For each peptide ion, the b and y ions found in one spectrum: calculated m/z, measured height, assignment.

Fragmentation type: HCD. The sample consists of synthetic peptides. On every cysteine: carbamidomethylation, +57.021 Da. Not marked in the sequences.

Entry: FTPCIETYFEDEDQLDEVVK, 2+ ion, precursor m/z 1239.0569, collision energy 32
147.113	212	y1
246.181	270	y2
249.123	160	b2
345.250	224	y3
474.292	449	y4
506.207	138	b4
589.319	421	y5
619.291	79	b5
702.403	251	y6
748.333	106	b6
830.462	376	y7
849.381	54	b7
865.394	44	y14^2
945.489	253	y8
1012.444	72	b8
1074.531	340	y9
1114.999	449	y18^2
1165.523	26	y19^2
1189.558	503	y10
1288.555	28	b10
1318.601	625	y11
1465.669	999	y12
1628.733	544	y13
1729.780	561	y14
1858.823	395	y15
1971.907	112	y16

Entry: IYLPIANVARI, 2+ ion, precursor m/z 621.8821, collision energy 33
132.102	8	y1
277.155	473	b2
288.203	8	y2
359.240	19	y3
390.239	26	b3
427.266	256	y8^2
458.309	16	y4
483.808	40	y9^2
487.292	6	b4
572.352	67	y5
643.389	254	y6
756.473	116	y7
853.525	999	y8
966.609	164	y9
1129.673	34	y10

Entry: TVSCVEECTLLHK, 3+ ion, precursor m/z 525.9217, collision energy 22
147.113	27	y1
201.123	194	b2
284.172	10	y2
564.790	32	y9^2
644.805	58	y10^2
688.321	999	y11^2
737.855	33	y12^2
771.418	20	y6
900.461	19	y7
1029.503	22	y8
1128.572	24	y9

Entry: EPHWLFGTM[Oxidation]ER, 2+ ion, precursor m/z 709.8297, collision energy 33
175.119	207	y1
227.103	17	b2
304.162	44	y2
364.162	356	b3
451.197	16	y3
528.253	55	y8^2
550.241	75	b4
552.245	60	y4
596.782	652	y9^2
609.266	390	y5
645.308	396	y10^2
663.325	43	b5
756.334	729	y6
869.419	999	y7
1055.498	691	y8
1192.557	89	y9

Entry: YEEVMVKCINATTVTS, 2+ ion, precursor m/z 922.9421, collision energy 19
207.098	334	y2
293.113	127	b2
306.166	101	y3
407.214	137	y4
422.156	220	b3
508.261	185	y5
521.224	214	b4
579.298	60	y6
633.797	57	b10^2
652.265	222	b5
669.315	308	b11^2
693.341	97	y7
719.839	217	b12^2
751.333	429	b6
770.363	213	b13^2
819.897	195	b14^2
841.410	76	y15^2
870.421	999	b15^2
879.428	75	b7
1039.459	74	b8
1094.551	175	y10
1152.543	366	b9
1193.620	89	y11
1266.586	193	b10
1324.660	128	y12
1337.623	232	b11
1423.728	42	y13
1438.671	249	b12
1539.718	173	b13
1638.787	101	b14

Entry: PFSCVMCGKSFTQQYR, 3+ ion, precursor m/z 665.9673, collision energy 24
175.119	29	y1
245.128	208	b2
332.160	53	b3
338.182	26	y2
466.241	16	y3
492.191	27	b4
557.786	44	y9^2
577.743	28	b10^2
591.260	52	b5
594.299	49	y4
637.801	95	y10^2
695.347	78	y5
703.321	145	y11^2
722.300	33	b6
752.855	98	y12^2
832.871	136	y13^2
842.416	53	y6
876.387	999	y14^2
882.331	13	b7
911.391	9	b15^2
929.448	155	y7
949.921	364	y15^2
1067.447	14	b9
1114.564	27	y9
1274.595	21	y10
1405.635	11	y11

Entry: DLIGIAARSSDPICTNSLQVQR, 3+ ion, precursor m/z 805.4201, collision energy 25
175.119	103	y1
229.118	427	b2
303.178	107	y2
342.202	167	b3
399.224	291	b4
402.246	168	y3
473.259	41	y8^2
512.308	117	b5
530.305	200	y4
550.291	73	b11^2
553.275	190	y9^2
583.345	52	b6
598.817	203	b12^2
643.389	143	y5
654.382	20	b7
655.359	42	b13^2
658.343	339	y11^2
715.856	65	y12^2
730.421	198	y6
735.375	54	b14^2
759.372	35	y13^2
802.888	25	y14^2
810.483	57	b8
844.464	205	y7
880.939	56	y15^2
886.436	87	b17^2
916.458	213	y16^2
942.978	40	b18^2
945.511	309	y8
951.976	643	y17^2
984.547	98	b10
1007.007	29	b19^2
1008.518	151	y18^2
1037.029	999	y19^2
1056.541	30	b20^2
1093.571	207	y20^2
1099.574	459	b11
1105.542	452	y9
1196.627	37	b12
1309.711	216	b13
1315.679	77	y11
1469.742	39	b14

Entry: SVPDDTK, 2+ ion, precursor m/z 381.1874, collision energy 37
147.113	379	y1
187.108	205	b2
248.160	999	y2
288.137	57	y5^2
363.187	266	y3
478.214	340	y4
575.267	388	y5

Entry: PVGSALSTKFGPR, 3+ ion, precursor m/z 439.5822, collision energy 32
165.100	15	y3^2
175.119	177	y1
197.128	277	b2
238.634	11	y4^2
254.150	76	b3
272.172	55	y2
302.682	49	y5^2
329.193	323	y3
341.182	50	b4
353.206	35	y6^2
396.722	155	y7^2
412.219	130	b5
453.264	183	y8^2
476.262	619	y4
488.782	178	y9^2
523.287	46	b11^2
525.303	55	b6
532.298	177	y10^2
560.809	999	y11^2
604.357	212	y5
610.343	449	y12^2
705.404	221	y6
792.436	587	y7
905.520	146	y8
976.557	40	y9
1063.589	20	y10
1120.611	27	y11

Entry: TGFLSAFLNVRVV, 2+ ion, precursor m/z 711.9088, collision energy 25
118.086	63	y1
159.076	71	b2
217.155	94	y2
306.145	199	b3
373.256	401	y3
419.229	699	b4
472.324	130	y4
577.298	92	b6
586.367	388	y5
603.835	195	b11^2
653.369	431	b12^2
1004.589	999	y9
1050.562	93	b10
1206.663	93	b11

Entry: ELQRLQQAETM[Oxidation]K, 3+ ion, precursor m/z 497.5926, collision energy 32
147.113	210	y1
243.134	97	b2
294.148	328	y2
298.141	42	y5^2
362.171	13	y6^2
384.722	13	b6^2
395.196	691	y3
448.751	18	b7^2
524.238	592	y4
527.294	122	b4
560.793	604	y9^2
595.276	984	y5
624.822	999	y10^2
681.364	147	y11^2
723.334	536	y6
768.436	195	b6
851.393	68	y7
964.477	43	y8
967.532	19	b8

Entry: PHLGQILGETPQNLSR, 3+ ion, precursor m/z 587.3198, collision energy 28
175.119	52	y1
235.119	114	b2
262.151	61	y2
323.687	53	b6^2
348.203	30	b3
357.698	655	y6^2
375.235	33	y3
380.229	42	b7^2
408.222	189	y7^2
473.261	146	b9^2
489.278	105	y4
523.785	143	b10^2
533.283	232	b5
617.337	127	y5
636.341	32	b12^2
646.367	577	b6
714.389	999	y6
759.451	206	b7
815.437	179	y7
816.473	161	b8
945.515	180	b9
1001.501	350	y9
1046.563	128	b10

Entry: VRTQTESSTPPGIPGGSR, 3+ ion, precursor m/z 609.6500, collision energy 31
175.119	23	y1
237.127	92	y5^2
293.669	10	y6^2
358.190	31	b6^2
370.706	146	y8^2
376.194	28	y4
401.706	23	b7^2
419.233	999	y9^2
469.756	9	y10^2
473.247	365	y5
485.283	20	b4
513.272	7	y11^2
643.352	78	y7
715.373	78	b6
740.405	491	y8
802.405	74	b7
837.458	371	y9
889.437	80	b8
938.505	9	y10
990.485	387	b9
1241.612	22	y13
1354.696	11	b13